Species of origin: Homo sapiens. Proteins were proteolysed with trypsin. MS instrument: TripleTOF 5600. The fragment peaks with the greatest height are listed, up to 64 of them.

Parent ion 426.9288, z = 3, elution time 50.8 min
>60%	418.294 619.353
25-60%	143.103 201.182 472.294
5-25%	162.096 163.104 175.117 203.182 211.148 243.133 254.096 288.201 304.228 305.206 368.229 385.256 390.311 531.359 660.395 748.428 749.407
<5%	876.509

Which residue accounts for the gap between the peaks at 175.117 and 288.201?
It works out to 113.084, which fits leucine or isoleucine (L/I) (residue mass 113.084).

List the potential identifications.
(+304.21)-LIEFSPLR
Conf.: confident

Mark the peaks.
- 418.294: b1
- 619.353: y5
- 175.117: y1
- 385.256: y3
- 243.133: internal IE
- 288.201: y2
- 368.229: y3-17
- 876.509: b5-18

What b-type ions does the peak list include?
b1.

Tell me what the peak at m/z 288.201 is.
What appears at m/z 288.201 is y2, namely the last 2 residues (LR), charge 1+.

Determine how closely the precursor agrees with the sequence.
The m/z should be 426.9290 in theory, so the error is -0.4 ppm.